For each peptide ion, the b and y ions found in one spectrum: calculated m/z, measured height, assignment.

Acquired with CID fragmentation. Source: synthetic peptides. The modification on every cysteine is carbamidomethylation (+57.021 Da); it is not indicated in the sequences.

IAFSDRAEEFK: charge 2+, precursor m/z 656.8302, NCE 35
1019.479 999 (b9)
564.770 460 (y9++)
1166.548 340 (b10)
294.181 320 (y2)
890.437 290 (b8)
600.288 260 (y10++)
779.405 260 (y6)
1128.532 160 (y9)
981.464 130 (y8)
423.224 70 (y3)
534.256 70 (b5)
761.394 60 (b7)
623.304 50 (y5)
491.235 40 (y8++)
510.243 40 (b9++)
690.357 40 (b6)
894.432 40 (y7)
332.197 30 (b3)
552.266 30 (y4)
583.777 30 (b10++)
1199.569 30 (y10)
390.206 20 (y6++)
345.682 10 (b6++)

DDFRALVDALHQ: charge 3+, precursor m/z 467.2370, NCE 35
409.214 999 (b7++)
583.283 849 (y5)
585.325 549 (y10++)
359.680 440 (b6++)
718.352 430 (b6)
502.246 310 (b9++)
682.352 310 (y6)
397.219 240 (y3)
627.317 240 (b11++)
341.680 220 (y6++)
433.740 180 (y8++)
284.135 150 (y2)
292.145 140 (y5++)
605.268 110 (b5)
398.222 100 (y7++)
817.420 90 (b7)
231.061 80 (b2)
558.788 70 (b10++)
511.791 60 (y9++)
378.130 50 (b3)
147.076 40 (y1)
303.138 40 (b5++)
642.838 40 (y11++)
234.632 30 (y4++)
534.231 30 (b4)
267.619 20 (b4++)
199.113 10 (y3++)
795.436 10 (y7)

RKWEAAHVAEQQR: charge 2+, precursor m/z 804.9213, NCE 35
1009.517 999 (y9)
1178.607 714 (b10)
600.325 482 (b4)
726.871 482 (y12++)
431.236 428 (y3)
1452.734 339 (y12)
1324.639 303 (y11)
717.865 285 (b12++)
978.527 285 (b8)
867.443 268 (y7)
1434.724 268 (b12)
631.316 232 (y5)
742.399 232 (b6)
879.458 232 (b7)
730.384 214 (y6)
1138.560 214 (y10)
1049.564 178 (b9)
653.836 161 (b11++)
938.480 161 (y8)
662.823 125 (y11++)
1306.665 125 (b11)
489.767 89 (b8++)
671.362 89 (b5)
560.279 71 (y4)
471.283 54 (b3)
525.286 54 (b9++)
285.203 36 (b2)
303.178 36 (y2)
440.233 36 (b7++)
589.807 36 (b10++)

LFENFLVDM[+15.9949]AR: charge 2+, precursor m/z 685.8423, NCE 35
508.218 999 (y4)
607.287 789 (y5)
720.371 769 (y6)
1110.525 330 (y9)
651.314 310 (b5)
981.482 250 (y8)
867.439 230 (y7)
863.466 220 (b7)
764.398 200 (b6)
393.191 140 (y3)
261.160 110 (b2)
504.245 110 (b4)
555.766 80 (y9++)
629.300 80 (y10++)
978.493 80 (b8)
390.202 70 (b3)
246.156 50 (y2)
1125.529 50 (b9)
1196.566 50 (b10)

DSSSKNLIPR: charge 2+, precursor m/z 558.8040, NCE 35
501.291 999 (y9++)
612.383 490 (y5)
272.172 440 (y2)
457.775 320 (y8++)
845.436 190 (b8)
385.256 170 (y3)
498.340 160 (y4)
827.510 140 (y7)
740.478 110 (y6)
414.259 100 (y7++)
732.352 70 (b7)
370.742 60 (y6++)
175.119 50 (y1)
619.268 50 (b6)
505.225 40 (b5)
914.542 40 (y8)
203.066 30 (b2)
942.489 30 (b9)
377.130 20 (b4)